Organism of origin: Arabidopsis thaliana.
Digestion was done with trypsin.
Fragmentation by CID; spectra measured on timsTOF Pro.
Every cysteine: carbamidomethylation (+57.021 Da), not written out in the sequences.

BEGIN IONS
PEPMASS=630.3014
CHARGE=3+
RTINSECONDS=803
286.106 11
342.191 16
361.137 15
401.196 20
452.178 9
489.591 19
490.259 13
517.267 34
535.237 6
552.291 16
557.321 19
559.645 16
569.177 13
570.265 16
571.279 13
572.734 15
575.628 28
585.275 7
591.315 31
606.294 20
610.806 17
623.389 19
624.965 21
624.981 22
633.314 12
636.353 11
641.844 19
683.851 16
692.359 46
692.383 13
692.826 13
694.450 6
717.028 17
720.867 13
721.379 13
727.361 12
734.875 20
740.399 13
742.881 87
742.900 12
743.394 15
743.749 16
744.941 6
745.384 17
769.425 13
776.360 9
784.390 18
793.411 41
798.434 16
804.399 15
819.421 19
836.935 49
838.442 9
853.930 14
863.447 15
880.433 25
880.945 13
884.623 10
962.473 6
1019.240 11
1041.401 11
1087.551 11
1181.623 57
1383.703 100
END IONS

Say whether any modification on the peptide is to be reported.
Modified: yes (acetylation on the N-terminus).

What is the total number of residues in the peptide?
Its length is 17 residues.

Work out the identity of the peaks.
y4	557.321
y6 +GE	743.394
y7 +H	880.433
y8^2+ +V	490.259
y10 +TT	1181.623
y10^2+	591.315
y11^2+ +T	641.844
y12 +T	1383.703
y12^2+	692.359
y13^2+ +T	742.881
y14^2+ +T	793.411
y15^2+ +S	836.935
y8-NH3	962.473
y11-NH3^2+	633.314
y12-NH3^2+	683.851
y14-H2O^2+	784.390
b3-H2O	286.106

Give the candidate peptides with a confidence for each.
(ac)-SSSTTTTTTVHGEPERR
Probability: 99%
Alternatives: none

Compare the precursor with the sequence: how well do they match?
Calculation gives m/z 630.3047, hence an error of -5.2 ppm.

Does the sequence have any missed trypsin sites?
The number of missed sites is 1: after R16.